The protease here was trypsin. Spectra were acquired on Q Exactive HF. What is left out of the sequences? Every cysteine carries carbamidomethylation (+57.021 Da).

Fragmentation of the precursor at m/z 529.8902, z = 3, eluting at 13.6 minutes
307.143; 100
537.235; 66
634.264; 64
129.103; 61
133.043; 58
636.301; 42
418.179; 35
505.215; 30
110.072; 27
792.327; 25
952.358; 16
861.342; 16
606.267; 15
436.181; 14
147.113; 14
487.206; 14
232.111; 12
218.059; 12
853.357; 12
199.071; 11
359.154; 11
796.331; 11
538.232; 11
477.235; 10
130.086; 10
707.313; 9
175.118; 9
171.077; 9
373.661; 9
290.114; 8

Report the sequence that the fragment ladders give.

Neutral precursor mass: 1586.649 Da, from m/z 529.8902 at charge 3+.

y-ion series, C-terminus onward, starting at 19.018 (water plus a proton):
y1 147.113: +128.095 = K
y2 307.143: +160.030 = C(+57.02)
y3 436.181: +129.038 = E
y4 537.235: +101.054 = T
y5 636.301: +99.066 = V
y6 796.331: +160.030 = C(+57.02)
y7 853.357: +57.026 = G
From the final y ion to the full peptide (MH+): 734.30 = an unread stretch

b ladder as read from the N-terminus, with a proton (1.007) as the base:
b ion 418.179: +417.172 = an unread stretch
b ion 505.215: +87.036 = S
b ion 634.264: +129.049 = E
b ion 792.327: +158.063 = a gap that fits A + S, or G + T (order open)
b ion 952.358: +160.031 = C(+57.02)

Given the precursor mass, the b ion at 634.264 and the y ion at 853.357 break bonds that are 101.04 apart: T

These singly charged ions give only part of the sequence: (417.172 Da)SETGCVTECK.

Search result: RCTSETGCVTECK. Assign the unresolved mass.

417.172: RC[Carbamidomethyl]T, 417.179 by calculation
Whole peptide: calculated 1586.649 Da, measured 1586.649.

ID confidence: 0.99
Fragment ions:
- y1-H2O, 129.103
- y1-NH3, 130.086
- imm. C(cam), 133.043
- y1, 147.113
- internal-GC, 218.059
- y2-NH3, 290.114
- y2, 307.143
- b6-H2O 2+, 359.154
- b3, 418.179
- y3, 436.181
- b4-H2O, 487.206
- b4, 505.215
- y4, 537.235
- a5, 606.267
- b5, 634.264
- y5, 636.301
- b7, 792.327
- y6, 796.331
- y7, 853.357
- b8, 952.358